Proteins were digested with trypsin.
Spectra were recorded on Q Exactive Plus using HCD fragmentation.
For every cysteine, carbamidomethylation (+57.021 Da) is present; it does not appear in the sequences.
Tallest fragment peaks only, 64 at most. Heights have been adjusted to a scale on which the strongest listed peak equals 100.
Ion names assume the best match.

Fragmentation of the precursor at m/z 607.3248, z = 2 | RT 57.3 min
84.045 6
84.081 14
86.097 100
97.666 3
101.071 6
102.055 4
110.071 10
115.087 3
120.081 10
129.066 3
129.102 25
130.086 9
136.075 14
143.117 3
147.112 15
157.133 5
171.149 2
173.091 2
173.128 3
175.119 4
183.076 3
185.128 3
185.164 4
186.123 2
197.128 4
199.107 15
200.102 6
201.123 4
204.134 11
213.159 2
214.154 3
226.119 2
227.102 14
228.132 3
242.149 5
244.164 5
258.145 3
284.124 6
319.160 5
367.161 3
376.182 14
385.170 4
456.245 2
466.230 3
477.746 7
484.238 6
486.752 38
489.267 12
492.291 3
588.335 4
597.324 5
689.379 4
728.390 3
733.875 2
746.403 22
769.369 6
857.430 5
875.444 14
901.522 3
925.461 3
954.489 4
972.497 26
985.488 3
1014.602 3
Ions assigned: 147.112: y1 +K | 204.134: y2 +G | 319.160: y3 +D | 376.182: y4 +G | 489.267: y5 +I | 588.335: y6 +V | 689.379: y7 +T | 746.403: y8 +G | 875.444: y9 +E | 972.497: y10 +P | 486.752: y10²⁺ | 129.066: b2 +GA | 242.149: b3 +I | 129.102: y1-H2O | 130.086: y1-NH3 | 186.123: y2-H2O | 728.390: y8-H2O | 857.430: y9-H2O | 954.489: y10-H2O | 477.746: y10-H2O²⁺ | 101.071: a2 | 214.154: a3 | 157.133: internal AI-CO | 173.128: internal TV-CO | 185.128: internal AI | 185.164: internal VI-CO | 199.107: internal PE-CO | 201.123: internal TV | 213.159: internal VI | 227.102: internal PE | 258.145: internal GTV | 284.124: internal PEG | 385.170: internal PEGT | 484.238: internal PEGTV | 597.324: internal PEGTVI | 84.045: E-H2O immonium | 84.081: K-NH3 immonium | 86.097: L/I immonium | 102.055: E immonium
Top candidate: GAIPEGTVIGDGK, confident
Molecular formula: C52H88N14O19
Error: +0.0 ppm
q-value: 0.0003
Observed mass: 1212.635 Da
Residues the ladder does not order: G1-A2